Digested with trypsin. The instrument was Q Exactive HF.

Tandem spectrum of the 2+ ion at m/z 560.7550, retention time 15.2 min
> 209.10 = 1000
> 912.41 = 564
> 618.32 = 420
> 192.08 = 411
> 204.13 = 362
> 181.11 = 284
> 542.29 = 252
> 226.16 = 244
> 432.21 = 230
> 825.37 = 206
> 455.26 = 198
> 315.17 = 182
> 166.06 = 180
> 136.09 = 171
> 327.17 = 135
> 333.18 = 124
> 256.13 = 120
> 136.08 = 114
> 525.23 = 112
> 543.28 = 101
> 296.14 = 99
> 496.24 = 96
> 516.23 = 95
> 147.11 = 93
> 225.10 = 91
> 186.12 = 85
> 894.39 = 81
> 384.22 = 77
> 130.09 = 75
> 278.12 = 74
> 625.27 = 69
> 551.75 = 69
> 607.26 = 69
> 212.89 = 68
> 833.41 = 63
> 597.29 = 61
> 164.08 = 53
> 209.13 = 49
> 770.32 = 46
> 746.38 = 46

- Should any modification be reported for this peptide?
  No modification to report.

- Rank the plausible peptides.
  #1 AHSGGNTYEGK (high, 99%)

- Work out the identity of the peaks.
  b2: 209.10
y9: 912.41
y2: 204.13
a2: 181.11
y8: 825.37
y3-H2O: 315.17
y3: 333.18
Y immonium: 136.08
y10++: 525.23
b3: 296.14
y4: 496.24
y10-H2O++: 516.23
y1: 147.11
internal HS: 225.10
y2-H2O: 186.12
y9-H2O: 894.39
y1-NH3: 130.09
b3-H2O: 278.12
b7: 625.27
precursor-H2O++: 551.75
b7-H2O: 607.26
y5: 597.29
b8-H2O: 770.32

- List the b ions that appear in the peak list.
  b2, b3 and b7.

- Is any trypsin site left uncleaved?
  No, none.